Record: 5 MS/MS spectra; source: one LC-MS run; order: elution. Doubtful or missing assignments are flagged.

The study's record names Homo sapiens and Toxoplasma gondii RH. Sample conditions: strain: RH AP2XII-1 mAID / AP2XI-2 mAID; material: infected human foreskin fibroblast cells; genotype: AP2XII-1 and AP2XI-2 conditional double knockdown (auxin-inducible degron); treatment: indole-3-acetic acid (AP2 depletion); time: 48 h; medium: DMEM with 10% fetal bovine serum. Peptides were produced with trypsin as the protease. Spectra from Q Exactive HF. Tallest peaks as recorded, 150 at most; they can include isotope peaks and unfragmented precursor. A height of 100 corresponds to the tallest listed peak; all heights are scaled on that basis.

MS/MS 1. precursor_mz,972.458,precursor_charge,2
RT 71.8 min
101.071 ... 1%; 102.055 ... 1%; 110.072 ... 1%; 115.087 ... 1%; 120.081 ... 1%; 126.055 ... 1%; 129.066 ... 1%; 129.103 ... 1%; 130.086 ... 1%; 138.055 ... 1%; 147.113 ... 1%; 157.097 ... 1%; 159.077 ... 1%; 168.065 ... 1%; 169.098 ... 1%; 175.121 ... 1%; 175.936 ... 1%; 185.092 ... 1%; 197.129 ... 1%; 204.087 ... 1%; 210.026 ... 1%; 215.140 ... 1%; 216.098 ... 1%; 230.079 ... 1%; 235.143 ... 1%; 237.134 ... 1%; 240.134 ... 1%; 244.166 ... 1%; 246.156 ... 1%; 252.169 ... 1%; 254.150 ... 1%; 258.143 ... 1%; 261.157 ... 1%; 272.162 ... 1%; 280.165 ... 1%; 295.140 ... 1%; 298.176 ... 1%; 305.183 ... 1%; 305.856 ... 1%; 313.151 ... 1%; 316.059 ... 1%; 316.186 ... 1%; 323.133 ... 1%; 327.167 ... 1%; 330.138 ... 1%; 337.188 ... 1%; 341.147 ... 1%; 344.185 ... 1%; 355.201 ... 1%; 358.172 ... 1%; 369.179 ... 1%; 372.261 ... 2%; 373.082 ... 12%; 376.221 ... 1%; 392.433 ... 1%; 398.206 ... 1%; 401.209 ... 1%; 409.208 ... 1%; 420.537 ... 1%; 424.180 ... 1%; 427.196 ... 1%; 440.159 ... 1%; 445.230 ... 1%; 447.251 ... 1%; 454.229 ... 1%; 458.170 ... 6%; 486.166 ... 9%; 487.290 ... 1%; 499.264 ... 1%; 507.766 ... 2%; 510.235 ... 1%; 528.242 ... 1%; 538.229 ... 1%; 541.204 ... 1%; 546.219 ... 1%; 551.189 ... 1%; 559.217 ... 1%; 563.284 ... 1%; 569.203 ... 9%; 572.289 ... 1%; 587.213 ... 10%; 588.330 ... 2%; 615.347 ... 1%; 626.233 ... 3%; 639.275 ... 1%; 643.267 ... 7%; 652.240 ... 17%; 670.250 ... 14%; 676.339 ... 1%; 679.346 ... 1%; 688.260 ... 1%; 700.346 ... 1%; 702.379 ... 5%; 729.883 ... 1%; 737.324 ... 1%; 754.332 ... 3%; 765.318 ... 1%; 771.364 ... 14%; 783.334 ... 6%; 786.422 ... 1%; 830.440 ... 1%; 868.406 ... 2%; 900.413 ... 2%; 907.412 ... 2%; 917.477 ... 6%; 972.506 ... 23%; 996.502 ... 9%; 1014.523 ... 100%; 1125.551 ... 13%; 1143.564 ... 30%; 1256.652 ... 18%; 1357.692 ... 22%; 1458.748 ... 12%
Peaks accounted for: 101.07: imm Q | 102.06: imm E | 129.10: y1-18 | 130.09: y1-17 | 147.11: y1 | 157.10: internal PS-28 | 185.09: internal PS | 197.13: internal LT-18 | 215.14: internal LT | 216.10: internal SQ | 230.08: internal GDG | 244.17: y2 | 254.15: internal GLT-18 | 272.16: internal GLT | 295.14: internal PSQ-18 | 298.18: internal LTT-18 | 313.15: internal PSQ | 316.06: b3 | 316.19: internal LTT | 372.26: y3 | 373.08: b4 | 427.20: internal PSQN | 445.23: internal TTLE | 458.17: a5 | 486.17: b5 | 487.29: y4 | 507.77: y9^2 | 528.24: internal PSQNT | 559.22: a6 | 563.28: y10-18^2 | 569.20: b6-18 | 572.29: y10^2 | 587.21: b6 | 588.33: y5 | 643.27: internal PSQNTD | 670.25: b7-18 | 679.35: y12^2 | 688.26: b7 | 702.38: y6 | 729.88: y13^2 | 783.33: b8-18 | 786.42: y14^2 | 830.44: y7 | 917.48: y8 | 1014.52: y9 | 1125.55: y10-18 | 1143.56: y10 | 1256.65: y11 | 1357.69: y12 | 1458.75: y13
What it could be:
1. C[Pyro-carbamidomethyl]GDGLTTLEPSQNTDKPK - likely
Precursor neutral mass: 1942.901 Da

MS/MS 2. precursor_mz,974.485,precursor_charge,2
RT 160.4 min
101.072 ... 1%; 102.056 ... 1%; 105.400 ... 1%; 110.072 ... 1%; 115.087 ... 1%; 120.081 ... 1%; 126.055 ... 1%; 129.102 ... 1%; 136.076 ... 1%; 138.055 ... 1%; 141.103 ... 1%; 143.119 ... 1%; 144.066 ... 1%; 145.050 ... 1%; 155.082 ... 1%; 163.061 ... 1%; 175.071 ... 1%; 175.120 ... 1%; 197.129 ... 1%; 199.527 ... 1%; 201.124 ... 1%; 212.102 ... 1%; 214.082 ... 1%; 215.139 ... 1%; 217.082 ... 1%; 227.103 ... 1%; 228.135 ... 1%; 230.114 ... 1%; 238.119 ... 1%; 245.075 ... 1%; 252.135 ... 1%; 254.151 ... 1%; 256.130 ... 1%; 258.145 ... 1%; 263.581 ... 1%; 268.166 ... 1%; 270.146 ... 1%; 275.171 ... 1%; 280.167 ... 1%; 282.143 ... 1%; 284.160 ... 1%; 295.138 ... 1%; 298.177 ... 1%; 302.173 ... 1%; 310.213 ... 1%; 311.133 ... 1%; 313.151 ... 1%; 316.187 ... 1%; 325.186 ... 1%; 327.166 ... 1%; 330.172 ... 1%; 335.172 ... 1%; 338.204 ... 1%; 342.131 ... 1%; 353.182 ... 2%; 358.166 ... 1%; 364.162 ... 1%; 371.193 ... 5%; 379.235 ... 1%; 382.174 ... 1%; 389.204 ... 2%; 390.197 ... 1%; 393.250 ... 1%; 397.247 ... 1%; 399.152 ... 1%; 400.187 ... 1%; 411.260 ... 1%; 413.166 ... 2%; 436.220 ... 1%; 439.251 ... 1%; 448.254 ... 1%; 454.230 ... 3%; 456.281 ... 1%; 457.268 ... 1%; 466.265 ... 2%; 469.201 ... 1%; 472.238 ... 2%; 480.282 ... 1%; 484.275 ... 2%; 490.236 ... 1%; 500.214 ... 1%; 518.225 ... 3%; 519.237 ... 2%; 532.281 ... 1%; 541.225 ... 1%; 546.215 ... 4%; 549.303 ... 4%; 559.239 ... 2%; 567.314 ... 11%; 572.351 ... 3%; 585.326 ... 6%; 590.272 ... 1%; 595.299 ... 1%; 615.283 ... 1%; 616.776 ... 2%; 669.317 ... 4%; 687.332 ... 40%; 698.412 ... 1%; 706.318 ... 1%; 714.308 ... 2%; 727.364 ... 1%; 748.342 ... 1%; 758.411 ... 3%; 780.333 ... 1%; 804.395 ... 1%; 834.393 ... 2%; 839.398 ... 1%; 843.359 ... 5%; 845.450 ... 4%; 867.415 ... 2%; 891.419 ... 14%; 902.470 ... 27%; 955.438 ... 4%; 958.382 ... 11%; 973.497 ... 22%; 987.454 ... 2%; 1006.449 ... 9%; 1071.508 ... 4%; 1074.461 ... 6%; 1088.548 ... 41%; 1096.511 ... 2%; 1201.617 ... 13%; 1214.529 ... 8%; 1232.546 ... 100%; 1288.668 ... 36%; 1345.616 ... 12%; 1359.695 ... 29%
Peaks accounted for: 101.07: imm Q | 102.06: imm E | 120.08: imm F | 129.10: y1-18 | 175.07: b2 | 197.13: internal LT-18 | 201.12: internal SL | 215.14: internal LT | 217.08: internal EN[Deamidated]-28 | 227.10: internal PE | 245.08: internal EN[Deamidated] | 258.15: y2-17 | 270.15: b3-18 | 275.17: y2 | 284.16: internal SLT-18 | 298.18: internal TLT-18 | 302.17: internal SLT | 316.19: internal TLT | 342.13: internal PEN[Deamidated] | 371.19: b4-18 | 389.20: b4 | 390.20: y3 | 399.15: internal PEN[Deamidated]G | 413.17: internal PAED | 484.28: b5-18 | 519.24: y4 | 541.23: internal PAEDQ | 559.24: y10-18^2 | 585.33: b6-18 | 616.78: y11^2 | 669.32: y6-18 | 687.33: y6 | 698.41: b7-18 | 834.39: y7 | 891.42: y8 | 1006.45: y9 | 1214.53: y11-18 | 1232.55: y11
What it could be:
1. SSLTLTIPEN[Deamidated]GFPAEDQK - probable
PTMs: deamidation on N10 | Calculated monoisotopic mass: 1946.9473 Da | Precursor neutral mass: 1946.955 Da

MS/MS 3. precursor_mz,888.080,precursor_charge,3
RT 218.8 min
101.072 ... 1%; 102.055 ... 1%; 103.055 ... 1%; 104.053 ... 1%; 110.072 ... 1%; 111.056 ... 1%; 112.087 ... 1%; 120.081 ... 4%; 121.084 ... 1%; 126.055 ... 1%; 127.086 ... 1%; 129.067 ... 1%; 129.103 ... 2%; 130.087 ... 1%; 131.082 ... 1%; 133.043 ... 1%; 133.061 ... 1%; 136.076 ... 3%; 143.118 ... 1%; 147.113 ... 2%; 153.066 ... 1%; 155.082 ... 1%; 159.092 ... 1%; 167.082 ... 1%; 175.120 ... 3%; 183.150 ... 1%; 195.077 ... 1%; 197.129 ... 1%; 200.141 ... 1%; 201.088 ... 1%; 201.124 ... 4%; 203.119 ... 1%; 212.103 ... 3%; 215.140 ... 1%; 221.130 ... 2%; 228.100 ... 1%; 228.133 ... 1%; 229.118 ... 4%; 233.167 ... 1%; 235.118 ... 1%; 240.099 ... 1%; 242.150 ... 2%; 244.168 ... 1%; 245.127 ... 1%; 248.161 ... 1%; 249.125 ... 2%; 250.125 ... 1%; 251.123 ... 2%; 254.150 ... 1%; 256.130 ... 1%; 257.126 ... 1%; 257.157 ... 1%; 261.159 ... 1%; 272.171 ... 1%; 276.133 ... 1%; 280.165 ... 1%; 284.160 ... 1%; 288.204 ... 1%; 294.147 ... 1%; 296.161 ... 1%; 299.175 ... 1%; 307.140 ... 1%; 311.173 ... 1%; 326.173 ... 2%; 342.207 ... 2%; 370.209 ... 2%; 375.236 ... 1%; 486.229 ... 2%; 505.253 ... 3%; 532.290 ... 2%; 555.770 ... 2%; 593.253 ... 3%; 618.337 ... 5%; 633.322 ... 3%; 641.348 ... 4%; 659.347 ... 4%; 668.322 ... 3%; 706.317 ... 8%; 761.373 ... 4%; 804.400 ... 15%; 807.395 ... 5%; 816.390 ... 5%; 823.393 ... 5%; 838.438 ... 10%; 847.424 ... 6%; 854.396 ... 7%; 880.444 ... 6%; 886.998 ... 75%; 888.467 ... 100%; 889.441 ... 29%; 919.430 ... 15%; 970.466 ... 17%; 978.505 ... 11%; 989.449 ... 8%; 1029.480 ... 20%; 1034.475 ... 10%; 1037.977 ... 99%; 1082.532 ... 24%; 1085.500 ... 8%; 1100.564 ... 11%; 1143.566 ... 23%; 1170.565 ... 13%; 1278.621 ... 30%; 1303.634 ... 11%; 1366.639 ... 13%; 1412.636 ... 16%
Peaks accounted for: 102.06: imm E | 104.05: imm M | 110.07: imm H | 112.09: imm R-17 | 120.08: imm F | 121.08: imm F iso1 | 133.04: imm C(cam) | 175.12: y1 | 201.12: a2 | 212.10: internal PN | 229.12: b2 | 233.17: internal LF-28 | 245.13: internal FP | 257.16: y2-17 | 261.16: internal LF | 505.25: y4 | 532.29: internal PPLSH | 618.34: y5 | 804.40: y7 | 919.43: y8 | 989.45: y18^2 | 1034.48: y9 | 1037.98: y19^2 | 1100.56: b10-18 | 1412.64: y13
What it could be:
1. DLFPNPPLSHMSSGFDDGELC[Carbamidomethyl]AVR at M+1 - probable
PTMs: carbamidomethylation on C21 | Calculated monoisotopic mass: 2660.1999 Da | Taxon: Toxoplasma gondii | Precursor neutral mass: 2661.218 Da (M+1 peak)

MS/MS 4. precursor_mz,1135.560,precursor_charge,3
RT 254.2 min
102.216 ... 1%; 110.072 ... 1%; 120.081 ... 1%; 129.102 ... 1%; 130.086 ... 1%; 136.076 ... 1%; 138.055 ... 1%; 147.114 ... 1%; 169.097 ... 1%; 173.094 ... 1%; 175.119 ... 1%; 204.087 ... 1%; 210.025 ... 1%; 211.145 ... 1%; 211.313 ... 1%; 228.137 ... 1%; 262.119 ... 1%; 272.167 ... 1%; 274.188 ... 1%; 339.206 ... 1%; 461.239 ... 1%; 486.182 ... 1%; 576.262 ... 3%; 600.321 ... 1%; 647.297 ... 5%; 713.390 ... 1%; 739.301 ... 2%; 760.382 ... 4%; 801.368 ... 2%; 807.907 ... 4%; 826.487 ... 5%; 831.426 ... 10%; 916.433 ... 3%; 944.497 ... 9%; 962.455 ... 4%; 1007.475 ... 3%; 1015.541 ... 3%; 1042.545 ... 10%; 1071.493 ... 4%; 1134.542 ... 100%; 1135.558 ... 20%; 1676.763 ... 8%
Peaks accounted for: 129.10: y1-18 | 130.09: y1-17 | 147.11: y1 | 461.24: y4 | 576.26: y5 | 600.32: b5 | 647.30: y6 | 713.39: b6 | 760.38: y7 | 807.91: b14^2 | 826.49: b7 | 831.43: y8 | 944.50: y9 | 1015.54: y10 | 1042.55: b9
What it could be:
1. SRVEQLLSETEDNLITDENSNALALADENAK at M+2 - unlikely
2. SRVEQLLSETEDNLITDENSN[Deamidated]ALALADENAK at M+1 - unlikely
3. SRVEQLLSETEDNLITDEN[Deamidated]SNALALADENAK at M+1 - unlikely
Taxon: Toxoplasma gondii | Precursor neutral mass: 3403.658 Da (M+2 peak)

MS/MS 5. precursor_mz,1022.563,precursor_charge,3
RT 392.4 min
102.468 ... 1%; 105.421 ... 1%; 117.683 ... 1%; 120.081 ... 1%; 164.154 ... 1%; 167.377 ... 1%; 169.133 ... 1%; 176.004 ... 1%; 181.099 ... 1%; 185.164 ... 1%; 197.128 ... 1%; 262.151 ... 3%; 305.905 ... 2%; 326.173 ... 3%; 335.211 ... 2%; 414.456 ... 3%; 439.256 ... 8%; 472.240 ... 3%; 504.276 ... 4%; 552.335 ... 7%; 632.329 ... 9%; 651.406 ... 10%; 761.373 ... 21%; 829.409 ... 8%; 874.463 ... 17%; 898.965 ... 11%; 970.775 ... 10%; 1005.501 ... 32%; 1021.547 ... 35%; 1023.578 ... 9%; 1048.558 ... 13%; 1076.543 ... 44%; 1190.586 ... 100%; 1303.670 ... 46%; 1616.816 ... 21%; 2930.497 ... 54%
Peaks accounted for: 169.13: internal PV-28 | 185.16: a2 | 197.13: internal PV | 262.15: y2 | 326.17: internal PVE | 439.26: internal LPVE | 504.28: y4 | 552.34: internal PVELI | 632.33: y5 | 651.41: b6 | 761.37: y6 | 874.46: y7 | 1005.50: y8 | 1076.54: y9 | 1190.59: y10 | 1303.67: y11
What it could be:
1. VLPVELIGTEALQSPTLLNAMLEQIESR at M+1 - probable
PTMs: none | Calculated monoisotopic mass: 3063.6526 Da | Taxon: Toxoplasma gondii | Precursor neutral mass: 3064.667 Da (M+1 peak)